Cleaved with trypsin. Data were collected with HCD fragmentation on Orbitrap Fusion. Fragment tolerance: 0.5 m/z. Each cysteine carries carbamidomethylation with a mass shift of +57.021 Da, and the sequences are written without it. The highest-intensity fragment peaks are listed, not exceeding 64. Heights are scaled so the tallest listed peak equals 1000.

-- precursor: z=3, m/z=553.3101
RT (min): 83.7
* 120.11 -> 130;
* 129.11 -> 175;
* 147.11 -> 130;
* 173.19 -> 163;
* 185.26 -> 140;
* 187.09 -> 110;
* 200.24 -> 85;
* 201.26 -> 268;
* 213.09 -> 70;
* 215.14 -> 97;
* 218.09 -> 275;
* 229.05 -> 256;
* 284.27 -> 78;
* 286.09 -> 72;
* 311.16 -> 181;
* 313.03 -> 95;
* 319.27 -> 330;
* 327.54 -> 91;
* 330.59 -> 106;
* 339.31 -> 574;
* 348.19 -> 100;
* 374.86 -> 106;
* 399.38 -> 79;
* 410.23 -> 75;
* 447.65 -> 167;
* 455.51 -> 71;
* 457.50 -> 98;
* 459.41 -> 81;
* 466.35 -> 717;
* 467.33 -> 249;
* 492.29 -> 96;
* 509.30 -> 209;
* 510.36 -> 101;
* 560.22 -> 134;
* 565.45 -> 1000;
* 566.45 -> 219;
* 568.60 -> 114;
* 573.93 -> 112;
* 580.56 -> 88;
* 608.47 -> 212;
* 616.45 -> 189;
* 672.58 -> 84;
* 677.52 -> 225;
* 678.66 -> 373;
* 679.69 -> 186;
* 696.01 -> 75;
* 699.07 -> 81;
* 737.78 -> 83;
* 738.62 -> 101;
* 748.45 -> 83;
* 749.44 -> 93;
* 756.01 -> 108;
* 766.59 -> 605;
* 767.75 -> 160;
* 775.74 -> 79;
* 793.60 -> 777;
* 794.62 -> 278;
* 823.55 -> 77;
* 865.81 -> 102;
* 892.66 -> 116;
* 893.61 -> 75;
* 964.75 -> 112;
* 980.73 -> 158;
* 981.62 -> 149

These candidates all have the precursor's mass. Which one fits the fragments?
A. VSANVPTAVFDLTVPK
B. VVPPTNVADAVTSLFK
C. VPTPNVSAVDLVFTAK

Option C. Number of matched b and y ions: 6 for A, 5 for B and 14 for C.

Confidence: confident
Labelled peaks: F immonium = 120.11 | y1 = 147.11 | y2-H2O = 200.24 | y2-NH3 = 201.26 | y2 = 218.09 | y3 = 319.27 | b8-H2O++ = 374.86 | y4 = 466.35 | y4 13C = 467.33 | b5-NH3 = 492.29 | b5 = 509.30 | y5 = 565.45 | y5 13C = 566.45 | b6 = 608.47 | b7-H2O = 677.52 | y6 = 678.66 | y6 13C = 679.69 | b8 = 766.59 | b8 13C = 767.75 | y7-H2O = 775.74 | y7 = 793.60 | y7 13C = 794.62 | y8 = 892.66 | y8 13C = 893.61 | b10 = 980.73